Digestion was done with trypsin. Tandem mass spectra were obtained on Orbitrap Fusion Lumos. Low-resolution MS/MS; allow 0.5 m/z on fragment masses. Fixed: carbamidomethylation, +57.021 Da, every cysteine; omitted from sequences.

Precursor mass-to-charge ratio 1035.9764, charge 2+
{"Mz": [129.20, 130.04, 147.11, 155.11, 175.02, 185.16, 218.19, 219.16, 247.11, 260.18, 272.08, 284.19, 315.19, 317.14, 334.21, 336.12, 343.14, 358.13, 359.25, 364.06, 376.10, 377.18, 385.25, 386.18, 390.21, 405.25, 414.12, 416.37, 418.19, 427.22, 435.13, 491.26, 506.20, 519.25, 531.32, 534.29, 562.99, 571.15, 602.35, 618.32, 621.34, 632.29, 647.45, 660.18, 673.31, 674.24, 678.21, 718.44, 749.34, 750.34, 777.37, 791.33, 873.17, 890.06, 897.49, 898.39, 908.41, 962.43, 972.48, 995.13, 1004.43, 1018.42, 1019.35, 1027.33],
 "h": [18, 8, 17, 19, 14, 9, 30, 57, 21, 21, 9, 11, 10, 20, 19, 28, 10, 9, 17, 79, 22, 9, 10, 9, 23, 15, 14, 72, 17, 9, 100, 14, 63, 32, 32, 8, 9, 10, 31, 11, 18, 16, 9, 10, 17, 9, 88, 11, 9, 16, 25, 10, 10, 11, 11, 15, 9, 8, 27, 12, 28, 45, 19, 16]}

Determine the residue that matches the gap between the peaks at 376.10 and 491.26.
The interval measures 115.16 and matches aspartate (D), residue mass 115.03.

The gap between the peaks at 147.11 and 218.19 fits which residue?
Gap 71.08: alanine (A), residue mass 71.04.

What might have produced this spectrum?
1. M[+15.9949]VEDSQETTHFGFQTVAK - almost certain, 99%

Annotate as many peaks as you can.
{"147.11": "y1+", "218.19": "y2+", "219.16": "a2+", "247.11": "b2+", "317.14": "y3+", "358.13": "b3-H2O+", "376.10": "b3+", "418.19": "y4+", "491.26": "b4+", "678.21": "a6+", "750.34": "y7+", "897.49": "y8+", "908.41": "a8+", "962.43": "y17++"}

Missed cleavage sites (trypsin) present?
No missed cleavages.

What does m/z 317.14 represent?
m/z 317.14 is y3+: the last 3 residues (VAK), charge 1+.